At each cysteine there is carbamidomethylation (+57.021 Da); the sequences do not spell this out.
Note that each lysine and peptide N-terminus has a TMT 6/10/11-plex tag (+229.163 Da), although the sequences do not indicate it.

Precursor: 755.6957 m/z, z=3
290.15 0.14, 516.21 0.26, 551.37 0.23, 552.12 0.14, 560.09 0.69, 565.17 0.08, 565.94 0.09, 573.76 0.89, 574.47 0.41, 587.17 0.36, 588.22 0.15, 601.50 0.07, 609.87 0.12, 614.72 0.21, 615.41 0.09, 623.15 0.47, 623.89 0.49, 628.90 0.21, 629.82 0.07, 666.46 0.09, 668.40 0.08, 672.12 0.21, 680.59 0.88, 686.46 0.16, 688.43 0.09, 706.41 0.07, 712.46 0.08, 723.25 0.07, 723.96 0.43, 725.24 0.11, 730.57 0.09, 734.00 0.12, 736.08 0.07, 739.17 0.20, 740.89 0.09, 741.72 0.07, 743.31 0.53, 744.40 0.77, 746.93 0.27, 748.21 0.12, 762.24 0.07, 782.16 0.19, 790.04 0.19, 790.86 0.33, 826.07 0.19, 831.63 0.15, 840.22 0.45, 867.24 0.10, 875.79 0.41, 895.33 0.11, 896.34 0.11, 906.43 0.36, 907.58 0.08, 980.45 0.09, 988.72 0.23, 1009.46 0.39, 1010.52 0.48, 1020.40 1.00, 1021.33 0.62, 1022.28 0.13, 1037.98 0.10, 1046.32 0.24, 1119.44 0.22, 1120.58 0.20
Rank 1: MNSWFNHVNYGVAPEDR (secure)
Elemental formula: C98[13C]4H146N27[15N]O29S | Theoretical neutral mass: 2264.0636 Da | Precursor error: +0.7 ppm | Matched intensity: 57% | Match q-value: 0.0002 | Source protein: Flavin-containing monooxygenase 1 (Fmo1, P50285) | Organism: Mus musculus | Residues the ladder does not order: M1-W4, P14-E15, D16-R17
Annotated peaks: 290.15 = y2; 516.21 = y4; 551.37 = y10-H2O 2+; 560.09 = y10 2+; 573.76 = b7 2+; 587.17 = y5; 588.22 = y5 isotope; 623.15 = b8 2+; 628.90 = y11 2+; 680.59 = b9 2+; 743.31 = y7; 748.21 = b4; 762.24 = b10 2+; 790.86 = b11 2+; 840.22 = b12 2+; 875.79 = b13 2+; 895.33 = b5; 906.43 = y8; 907.58 = y8 isotope; 988.72 = b15 2+; 1009.46 = b6; 1020.40 = y9; 1021.33 = y9 isotope; 1119.44 = y10

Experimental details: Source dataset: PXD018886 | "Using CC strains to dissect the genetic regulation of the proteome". The sample originates from Mus musculus. The sample: material: liver; strain: Collaborative Cross inbred strains (mixed); mixed: 10 Collaborative Cross mice of both sexes plus pooled reference channel. Digestion of the proteins employed trypsin. The instrument was Orbitrap Fusion Lumos, and the fragmentation method was CID. MS2 resolution: low (0.5 m/z tolerance).